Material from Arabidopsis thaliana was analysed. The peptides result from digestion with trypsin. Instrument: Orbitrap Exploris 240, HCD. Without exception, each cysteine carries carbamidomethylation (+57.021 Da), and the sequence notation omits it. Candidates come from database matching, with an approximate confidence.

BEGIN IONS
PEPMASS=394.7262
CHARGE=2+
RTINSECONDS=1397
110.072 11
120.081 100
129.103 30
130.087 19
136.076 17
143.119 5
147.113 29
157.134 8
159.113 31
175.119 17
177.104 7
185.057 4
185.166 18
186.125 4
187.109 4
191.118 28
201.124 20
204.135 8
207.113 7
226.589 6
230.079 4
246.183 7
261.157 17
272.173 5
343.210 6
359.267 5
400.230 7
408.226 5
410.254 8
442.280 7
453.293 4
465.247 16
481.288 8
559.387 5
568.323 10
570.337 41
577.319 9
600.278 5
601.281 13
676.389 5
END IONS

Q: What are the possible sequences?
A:
1. AFGIQPR	0.90

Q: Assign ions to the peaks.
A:
120.081 → imm. F
570.337 → y5
191.118 → a2
175.119 → y1
400.230 → y3
272.173 → y2
Likely interfering peptide: RPVGASFGFGGK (3+), giving y1 147.113, y2 204.135, y3 261.157, y4 408.226, b4 410.254, y5 465.247, b5 481.288, b6 568.323